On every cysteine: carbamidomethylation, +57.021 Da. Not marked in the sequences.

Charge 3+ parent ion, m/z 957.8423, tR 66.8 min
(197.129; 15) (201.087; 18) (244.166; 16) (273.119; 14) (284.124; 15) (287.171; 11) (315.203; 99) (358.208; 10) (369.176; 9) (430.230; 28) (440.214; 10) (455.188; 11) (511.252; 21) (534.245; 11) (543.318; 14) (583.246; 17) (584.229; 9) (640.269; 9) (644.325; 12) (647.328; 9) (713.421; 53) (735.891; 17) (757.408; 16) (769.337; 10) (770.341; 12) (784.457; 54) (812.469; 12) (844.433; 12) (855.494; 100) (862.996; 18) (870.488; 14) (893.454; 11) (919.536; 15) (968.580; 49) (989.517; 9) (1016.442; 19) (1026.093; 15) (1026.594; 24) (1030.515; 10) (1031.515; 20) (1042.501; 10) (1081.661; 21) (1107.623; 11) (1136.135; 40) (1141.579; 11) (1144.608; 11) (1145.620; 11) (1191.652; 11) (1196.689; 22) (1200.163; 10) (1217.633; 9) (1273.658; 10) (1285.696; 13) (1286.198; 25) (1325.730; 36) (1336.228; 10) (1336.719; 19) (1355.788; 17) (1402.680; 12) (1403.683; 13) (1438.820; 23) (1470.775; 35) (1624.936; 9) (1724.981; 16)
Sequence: EATGNQGYNVITGKIEDLIAAGIIDPAK
ID confidence: confident, 99%
Modifications: none | Molecular formula: C126H207N33O43 | Error: +0.9 ppm | Matched intensity: 69% | Backbone bonds with an ion: 20 of 27 | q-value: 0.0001 | From protein: Chaperonin GroEL 2 (groEL2, P22034) | Position in protein: 473-500
Identified fragments: 315.20 = y3+, 430.23 = y4+, 543.32 = y5+, 713.42 = y7+, 784.46 = y8+, 855.49 = y9+, 968.58 = y10+, 1081.66 = y11+, 1196.69 = y12+, 1325.73 = y13+, 1438.82 = y14+, 812.47 = y16++, 1724.98 = y17+, 863.00 = y17++, 919.54 = y18++, 1026.09 = y20++, 1107.62 = y21++, 1136.14 = y22++, 1200.16 = y23++, 1285.70 = y25++, 1336.23 = y26++, 201.09 = b2+, 1191.65 = y23-NH3++, 284.12 = b3-H2O+, 455.19 = b5-H2O+, 583.25 = b6-H2O+, 584.23 = b6-NH3+, 640.27 = b7-H2O+, 1016.44 = b10-H2O+, 273.12 = int TGN, 287.17 = int TGK, 1026.59 = y20++ isotope, 1286.20 = y25++ isotope, 1336.72 = y26++ isotope

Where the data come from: The specimen is from Synechocystis sp. PCC 6803 substr. GT-I. The sample: strain: PCC 6803 substrain GT-I; material: cells; medium: BG-11; setting: turbidostat photobioreactor, artificial day-night light regime, 7% CO2. Enzymatic digestion was performed using trypsin. Acquisition: HCD on Q Exactive HF.